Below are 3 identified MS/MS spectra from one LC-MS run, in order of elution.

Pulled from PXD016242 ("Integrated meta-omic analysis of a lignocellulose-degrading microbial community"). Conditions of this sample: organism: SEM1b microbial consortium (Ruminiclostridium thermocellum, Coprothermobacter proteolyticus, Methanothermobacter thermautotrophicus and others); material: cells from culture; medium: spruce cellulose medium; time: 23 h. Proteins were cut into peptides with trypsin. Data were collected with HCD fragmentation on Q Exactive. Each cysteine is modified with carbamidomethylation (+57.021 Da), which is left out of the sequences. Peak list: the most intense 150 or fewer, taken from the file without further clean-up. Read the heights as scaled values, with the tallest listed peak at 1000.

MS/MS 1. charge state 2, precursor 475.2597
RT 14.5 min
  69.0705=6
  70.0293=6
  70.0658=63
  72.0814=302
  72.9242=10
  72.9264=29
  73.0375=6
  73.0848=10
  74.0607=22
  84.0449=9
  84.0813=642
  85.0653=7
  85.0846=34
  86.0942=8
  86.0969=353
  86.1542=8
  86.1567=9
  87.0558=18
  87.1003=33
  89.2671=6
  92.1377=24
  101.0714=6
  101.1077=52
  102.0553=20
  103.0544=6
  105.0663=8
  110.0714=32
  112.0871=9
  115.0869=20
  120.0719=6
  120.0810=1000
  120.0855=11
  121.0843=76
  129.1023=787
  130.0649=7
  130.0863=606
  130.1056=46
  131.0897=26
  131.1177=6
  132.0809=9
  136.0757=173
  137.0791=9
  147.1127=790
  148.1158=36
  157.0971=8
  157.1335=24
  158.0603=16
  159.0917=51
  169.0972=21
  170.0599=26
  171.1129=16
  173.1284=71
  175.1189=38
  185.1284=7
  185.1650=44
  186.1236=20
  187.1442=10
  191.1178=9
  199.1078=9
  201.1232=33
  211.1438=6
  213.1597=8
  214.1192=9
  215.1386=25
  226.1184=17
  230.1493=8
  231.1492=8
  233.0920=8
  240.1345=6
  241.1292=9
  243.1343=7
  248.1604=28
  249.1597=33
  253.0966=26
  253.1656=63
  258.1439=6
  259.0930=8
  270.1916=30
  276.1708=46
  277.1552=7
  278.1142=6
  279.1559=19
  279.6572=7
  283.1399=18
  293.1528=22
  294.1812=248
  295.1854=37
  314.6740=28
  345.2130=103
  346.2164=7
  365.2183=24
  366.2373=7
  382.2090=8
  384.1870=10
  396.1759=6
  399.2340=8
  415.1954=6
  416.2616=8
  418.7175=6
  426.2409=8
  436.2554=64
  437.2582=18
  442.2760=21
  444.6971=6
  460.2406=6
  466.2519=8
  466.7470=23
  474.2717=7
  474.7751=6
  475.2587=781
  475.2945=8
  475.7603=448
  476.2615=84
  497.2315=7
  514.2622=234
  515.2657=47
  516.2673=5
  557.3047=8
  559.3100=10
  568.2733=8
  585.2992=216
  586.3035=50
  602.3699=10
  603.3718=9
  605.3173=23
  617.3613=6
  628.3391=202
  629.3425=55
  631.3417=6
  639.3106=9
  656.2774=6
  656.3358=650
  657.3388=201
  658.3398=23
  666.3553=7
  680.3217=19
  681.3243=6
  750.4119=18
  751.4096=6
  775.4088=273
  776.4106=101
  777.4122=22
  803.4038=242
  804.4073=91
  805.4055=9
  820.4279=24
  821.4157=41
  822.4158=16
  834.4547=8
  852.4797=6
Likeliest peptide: LREDAAFK 99%
Elemental formula: C42H68N12O13 | Intensity explained: 82% | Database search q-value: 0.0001 | From protein: Aspartate-semialdehyde dehydrogenase (asd, O26890)
Peak identities: immonium E-H2O 84.0449, immonium K-NH3 84.0813, immonium K-NH3 iso1 85.0846, immonium L/I 86.0969, immonium K 101.1077, immonium E 102.0553, immonium R-NH3 112.0871, immonium F 120.0810, immonium F iso1 121.0843, y1-H2O+ 129.1023, y1-NH3+ 130.0863, y1-H2O+ iso1 130.1056, y1-NH3+ iso1 131.0897, y1+ 147.1127, y1+ iso1 148.1158, b2-NH3+ 253.1656, b2+ 270.1916, y2-H2O+ 276.1708, y2-NH3+ 277.1552, b5++ 293.1528, y2+ 294.1812, y2+ iso1 295.1854, y3+ 365.2183, b3-NH3+ 382.2090, b3+ 399.2340, y7++ 418.7175, y4+ 436.2554, y4+ iso1 437.2582, prec-H2O++ 466.2519, prec-NH3++ 466.7470, prec++ 475.2587, prec++ iso1 475.7603, prec++ iso2 476.2615, b4-NH3+ 497.2315, b4+ 514.2622, b4+ iso1 515.2657, b4+ iso2 516.2673, a5+ 557.3047, b5-NH3+ 568.2733, b5+ 585.2992, b5+ iso1 586.3035, a6+ 628.3391, a6+ iso1 629.3425, b6-NH3+ 639.3106, b6+ 656.3358, b6+ iso1 657.3388, b6+ iso2 658.3398, y6+ 680.3217, y6+ iso1 681.3243, a7+ 775.4088, a7+ iso1 776.4106, a7+ iso2 777.4122, b7+ 803.4038, b7+ iso1 804.4073, b7+ iso2 805.4055

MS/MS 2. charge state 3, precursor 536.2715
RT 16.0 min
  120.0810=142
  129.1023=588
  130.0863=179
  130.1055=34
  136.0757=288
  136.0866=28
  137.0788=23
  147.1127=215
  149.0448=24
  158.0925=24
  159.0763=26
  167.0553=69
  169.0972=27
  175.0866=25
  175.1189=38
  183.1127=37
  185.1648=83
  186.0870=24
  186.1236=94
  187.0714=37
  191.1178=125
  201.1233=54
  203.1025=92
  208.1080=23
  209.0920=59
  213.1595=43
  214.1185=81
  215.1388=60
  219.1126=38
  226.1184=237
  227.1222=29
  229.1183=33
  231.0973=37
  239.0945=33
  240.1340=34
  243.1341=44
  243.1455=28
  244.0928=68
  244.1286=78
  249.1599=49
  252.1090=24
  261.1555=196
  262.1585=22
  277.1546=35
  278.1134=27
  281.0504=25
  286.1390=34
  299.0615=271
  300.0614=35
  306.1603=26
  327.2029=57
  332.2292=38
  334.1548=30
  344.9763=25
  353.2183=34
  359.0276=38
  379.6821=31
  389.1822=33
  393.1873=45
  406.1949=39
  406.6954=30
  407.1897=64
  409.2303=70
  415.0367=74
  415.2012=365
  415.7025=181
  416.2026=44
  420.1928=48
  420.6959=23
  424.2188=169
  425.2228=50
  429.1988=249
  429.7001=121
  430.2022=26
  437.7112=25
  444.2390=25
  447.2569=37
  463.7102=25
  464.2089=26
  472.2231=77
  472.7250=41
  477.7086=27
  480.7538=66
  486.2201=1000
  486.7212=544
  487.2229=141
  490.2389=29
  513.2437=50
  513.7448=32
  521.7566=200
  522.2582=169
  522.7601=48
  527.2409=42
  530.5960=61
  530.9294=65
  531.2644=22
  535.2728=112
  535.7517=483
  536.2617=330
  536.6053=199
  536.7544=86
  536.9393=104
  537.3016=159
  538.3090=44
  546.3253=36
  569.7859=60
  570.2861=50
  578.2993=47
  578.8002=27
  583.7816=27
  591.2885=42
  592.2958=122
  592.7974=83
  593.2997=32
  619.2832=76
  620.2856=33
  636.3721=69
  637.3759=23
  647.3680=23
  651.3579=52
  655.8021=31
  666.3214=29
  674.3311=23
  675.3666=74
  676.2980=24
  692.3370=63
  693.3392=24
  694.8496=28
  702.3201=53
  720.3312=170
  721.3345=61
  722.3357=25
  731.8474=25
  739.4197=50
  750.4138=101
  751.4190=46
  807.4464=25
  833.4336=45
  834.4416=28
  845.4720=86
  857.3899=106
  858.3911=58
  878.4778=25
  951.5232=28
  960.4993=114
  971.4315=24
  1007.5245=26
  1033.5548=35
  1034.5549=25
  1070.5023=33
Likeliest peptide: AFDRETHNVIYNK 99%
Elemental formula: C71H107N21O22 | Intensity explained: 53% | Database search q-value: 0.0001 | From protein: Amidohydrolase (Cthe_2073, A3DH51)
Peak identities: immonium F 120.0810, y1-H2O+ 129.1023, y1-NH3+ 130.0863, y1-H2O+ iso1 130.1055, immonium Y 136.0757, immonium Y iso1 137.0788, y1+ 147.1127, internal-VI-CO 185.1648, internal-NV-CO 186.1236, a2+ 191.1178, internal-ET-CO 203.1025, internal-VI 213.1595, internal-NV 214.1185, b2+ 219.1126, internal-ET 231.0973, y2-H2O+ 243.1455, y2-NH3+ 244.1286, internal-IY-CO 249.1599, internal-HN 252.1090, y2+ 261.1555, y2+ iso1 262.1585, internal-IY 277.1546, internal-YN 278.1134, internal-NVI 327.2029, y3-NH3+ 407.1897, b7-H2O++ 420.1928, b7-H2O++ iso1 420.6959, y3+ 424.2188, y10+++ 425.2228, b7++ 429.1988, b7++ iso1 429.7001, b7++ iso2 430.2022, y7++ 444.2390, b8-NH3++ 477.7086, b8++ 486.2201, b8++ iso1 486.7212, b8++ iso2 487.2229, b4+ 490.2389, b9-NH3++ 527.2409, prec-NH3+++ 530.5960, prec-NH3+++ iso1 530.9294, prec-NH3+++ iso2 531.2644, b10-NH3++ 583.7816, a5+ 591.2885, b10++ 592.2958, b10++ iso1 592.7974, b10++ iso2 593.2997, b5+ 619.2832, b5+ iso1 620.2856, y5+ 636.3721, y5+ iso1 637.3759, a6+ 692.3370, a6+ iso1 693.3392, y11++ 694.8496, b6-H2O+ 702.3201, b6+ 720.3312, b6+ iso1 721.3345, b6+ iso2 722.3357, y6+ 750.4138, y6+ iso1 751.4190, b7+ 857.3899, b7+ iso1 858.3911, b8+ 971.4315, b9+ 1070.5023

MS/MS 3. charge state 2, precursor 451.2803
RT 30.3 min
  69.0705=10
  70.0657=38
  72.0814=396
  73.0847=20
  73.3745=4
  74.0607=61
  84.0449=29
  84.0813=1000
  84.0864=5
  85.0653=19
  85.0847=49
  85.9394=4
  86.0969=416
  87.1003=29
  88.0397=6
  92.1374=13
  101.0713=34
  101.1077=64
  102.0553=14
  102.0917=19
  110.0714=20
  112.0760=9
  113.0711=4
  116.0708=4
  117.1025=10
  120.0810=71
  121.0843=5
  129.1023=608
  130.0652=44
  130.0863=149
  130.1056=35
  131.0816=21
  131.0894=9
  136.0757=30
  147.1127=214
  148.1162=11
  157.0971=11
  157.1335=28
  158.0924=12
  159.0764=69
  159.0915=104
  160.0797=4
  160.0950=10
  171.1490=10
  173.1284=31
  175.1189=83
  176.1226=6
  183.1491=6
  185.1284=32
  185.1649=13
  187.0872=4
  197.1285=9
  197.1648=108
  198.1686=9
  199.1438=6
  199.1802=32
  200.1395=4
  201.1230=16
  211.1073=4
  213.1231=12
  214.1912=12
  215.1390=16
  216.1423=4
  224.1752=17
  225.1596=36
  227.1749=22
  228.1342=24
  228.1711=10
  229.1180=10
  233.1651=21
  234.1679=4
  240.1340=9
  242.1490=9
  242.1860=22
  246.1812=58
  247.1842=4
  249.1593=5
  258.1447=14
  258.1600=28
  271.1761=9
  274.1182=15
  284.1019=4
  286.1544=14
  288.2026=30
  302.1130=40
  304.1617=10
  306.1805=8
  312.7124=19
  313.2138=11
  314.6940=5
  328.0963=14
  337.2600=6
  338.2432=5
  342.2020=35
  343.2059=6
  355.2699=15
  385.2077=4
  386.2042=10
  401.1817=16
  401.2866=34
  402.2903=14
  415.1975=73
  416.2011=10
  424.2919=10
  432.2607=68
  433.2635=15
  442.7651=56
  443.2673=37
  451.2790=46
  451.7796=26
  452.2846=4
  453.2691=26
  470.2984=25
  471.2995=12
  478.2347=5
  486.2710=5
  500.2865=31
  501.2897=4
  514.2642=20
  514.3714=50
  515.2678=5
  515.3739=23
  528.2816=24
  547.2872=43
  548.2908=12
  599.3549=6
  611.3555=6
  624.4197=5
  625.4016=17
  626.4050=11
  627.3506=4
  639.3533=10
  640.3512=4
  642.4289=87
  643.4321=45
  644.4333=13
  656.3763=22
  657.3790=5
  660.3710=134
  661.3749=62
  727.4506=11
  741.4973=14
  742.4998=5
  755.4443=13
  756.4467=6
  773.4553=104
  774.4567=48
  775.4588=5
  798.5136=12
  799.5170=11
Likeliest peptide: KLLDWVK 99%
Elemental formula: C44H72N10O10 | Intensity explained: 71% | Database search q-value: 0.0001 | From protein: Phosphoenolpyruvate carboxykinase [GTP] (pckG, A3DJE3)
Peak identities: immonium V 72.0814, immonium V iso1 73.0847, immonium K-NH3 84.0813, immonium K-NH3 iso1 85.0847, immonium L/I 86.0969, immonium L/I iso1 87.1003, immonium D 88.0397, a1+ 101.1077, y1-H2O+ 129.1023, y1-NH3+ 130.0863, y1-H2O+ iso1 130.1056, y1-NH3+ iso1 131.0894, y1+ 147.1127, y1+ iso1 148.1162, immonium W 159.0915, immonium W iso1 160.0950, a2+ 214.1912, b2-H2O+ 224.1752, b2-NH3+ 225.1596, y2-H2O+ 228.1711, b2+ 242.1860, y2+ 246.1812, y2+ iso1 247.1842, b3-H2O+ 337.2600, b3-NH3+ 338.2432, internal-LLD 342.2020, internal-LLD iso1 343.2059, b3+ 355.2699, internal-DWV 401.1817, internal-LDW 415.1975, internal-LDW iso1 416.2011, y3+ 432.2607, y3+ iso1 433.2635, prec-NH3++ 442.7651, prec-NH3++ iso1 443.2673, prec++ 451.2790, prec++ iso1 451.7796, prec++ iso2 452.2846, b4-NH3+ 453.2691, b4+ 470.2984, b4+ iso1 471.2995, internal-LDWV 514.2642, internal-LDWV iso1 515.2678, internal-LLDW 528.2816, y4+ 547.2872, y4+ iso1 548.2908, b5-NH3+ 639.3533, b5-NH3+ iso1 640.3512, b5+ 656.3763, b5+ iso1 657.3790, y5+ 660.3710, y5+ iso1 661.3749, a6+ 727.4506, b6+ 755.4443, b6+ iso1 756.4467, y6+ 773.4553, y6+ iso1 774.4567, y6+ iso2 775.4588
Likely also present: TGVQIILR [z=2] - b2+ 159.0764, y1+ 175.1189, b3+ 258.1447, y2+ 288.2026, b4+ 386.2042, y3+ 401.2866, y4+ 514.3714, y5+ 642.4289, y6+ 741.4973, y7+ 798.5136